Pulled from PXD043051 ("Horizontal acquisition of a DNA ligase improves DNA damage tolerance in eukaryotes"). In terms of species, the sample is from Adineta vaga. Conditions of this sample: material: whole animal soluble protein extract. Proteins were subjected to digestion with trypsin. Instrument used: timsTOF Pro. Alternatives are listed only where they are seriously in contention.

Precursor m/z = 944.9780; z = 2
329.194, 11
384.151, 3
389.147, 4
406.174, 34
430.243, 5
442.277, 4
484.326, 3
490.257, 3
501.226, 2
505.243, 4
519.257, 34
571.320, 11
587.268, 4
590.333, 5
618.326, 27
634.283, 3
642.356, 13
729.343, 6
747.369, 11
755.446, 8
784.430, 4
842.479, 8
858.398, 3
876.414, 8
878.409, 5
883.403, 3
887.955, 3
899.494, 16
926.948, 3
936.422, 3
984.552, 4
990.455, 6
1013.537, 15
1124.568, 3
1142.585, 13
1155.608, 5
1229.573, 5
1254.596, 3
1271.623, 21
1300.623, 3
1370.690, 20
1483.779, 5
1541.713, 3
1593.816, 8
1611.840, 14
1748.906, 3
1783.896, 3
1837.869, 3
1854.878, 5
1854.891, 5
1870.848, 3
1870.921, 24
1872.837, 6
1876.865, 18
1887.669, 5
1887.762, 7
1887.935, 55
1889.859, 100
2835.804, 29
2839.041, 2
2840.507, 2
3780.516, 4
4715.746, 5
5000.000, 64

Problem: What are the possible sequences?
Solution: NYQIVEENGSLAEIGPR
Match probability: 0.99

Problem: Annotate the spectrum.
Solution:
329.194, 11 y3
384.151, 3 unknown
389.147, 4 b3-NH3
406.174, 34 b3
430.243, 5 unknown
442.277, 4 y4
484.326, 3 unknown
490.257, 3 unknown
501.226, 2 unknown
505.243, 4 unknown
519.257, 34 b4
571.320, 11 y5
587.268, 4 unknown
590.333, 5 a5
618.326, 27 b5
634.283, 3 unknown
642.356, 13 y6
729.343, 6 unknown
747.369, 11 b6
755.446, 8 y7
784.430, 4 unknown
842.479, 8 y8
858.398, 3 b7-H2O
876.414, 8 b7
878.409, 5 unknown
883.403, 3 unknown
887.955, 3 y16 2+
899.494, 16 y9
926.948, 3 unknown
936.422, 3 unknown
984.552, 4 unknown
990.455, 6 b8
1013.537, 15 y10
1124.568, 3 y11-H2O
1142.585, 13 y11
1155.608, 5 unknown
1229.573, 5 b11-H2O
1254.596, 3 y12-NH3
1271.623, 21 y12
1300.623, 3 b12-H2O
1370.690, 20 y13
1483.779, 5 y14
1541.713, 3 unknown
1593.816, 8 y15-H2O
1611.840, 14 y15
1748.906, 3 unknown
1783.896, 3 unknown
1837.869, 3 unknown
1854.878, 5 unknown
1854.891, 5 unknown
1870.848, 3 unknown
1870.921, 24 unknown
1872.837, 6 unknown
1876.865, 18 unknown
1887.669, 5 unknown
1887.762, 7 unknown
1887.935, 55 unknown
1889.859, 100 unknown
2835.804, 29 unknown
2839.041, 2 unknown
2840.507, 2 unknown
3780.516, 4 unknown
4715.746, 5 unknown
5000.000, 64 unknown